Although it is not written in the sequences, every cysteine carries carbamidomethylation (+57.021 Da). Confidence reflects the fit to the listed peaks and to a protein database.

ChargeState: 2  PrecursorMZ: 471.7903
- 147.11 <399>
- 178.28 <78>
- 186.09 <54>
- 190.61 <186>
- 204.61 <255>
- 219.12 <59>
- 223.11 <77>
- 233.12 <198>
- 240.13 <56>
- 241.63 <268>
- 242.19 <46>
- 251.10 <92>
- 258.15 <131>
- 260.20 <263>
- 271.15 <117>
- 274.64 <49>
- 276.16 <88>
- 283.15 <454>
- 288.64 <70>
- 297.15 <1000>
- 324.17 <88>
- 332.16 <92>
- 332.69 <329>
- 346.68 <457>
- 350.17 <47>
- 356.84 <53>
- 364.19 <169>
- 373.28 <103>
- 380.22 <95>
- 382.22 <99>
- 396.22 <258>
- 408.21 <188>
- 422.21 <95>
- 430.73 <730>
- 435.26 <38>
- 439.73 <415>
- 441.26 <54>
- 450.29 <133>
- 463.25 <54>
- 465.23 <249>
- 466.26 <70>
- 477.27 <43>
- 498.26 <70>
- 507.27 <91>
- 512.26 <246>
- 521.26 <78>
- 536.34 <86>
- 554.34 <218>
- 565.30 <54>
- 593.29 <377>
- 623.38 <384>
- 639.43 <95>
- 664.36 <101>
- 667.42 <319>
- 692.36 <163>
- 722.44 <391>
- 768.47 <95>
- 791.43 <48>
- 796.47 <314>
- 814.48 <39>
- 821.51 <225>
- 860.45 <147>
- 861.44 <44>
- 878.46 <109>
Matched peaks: none
Best match: unknown

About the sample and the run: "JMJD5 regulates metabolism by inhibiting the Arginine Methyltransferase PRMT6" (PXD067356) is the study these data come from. Organisms in this study: Homo sapiens and Mus musculus. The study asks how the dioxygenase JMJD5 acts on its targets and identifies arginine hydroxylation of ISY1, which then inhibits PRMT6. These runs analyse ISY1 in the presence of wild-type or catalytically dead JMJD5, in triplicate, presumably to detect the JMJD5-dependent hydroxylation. Sample details: genotype: JMJD5 wild type. Protease used: trypsin. MS instrument: Orbitrap Fusion Lumos | fragmentation: HCD.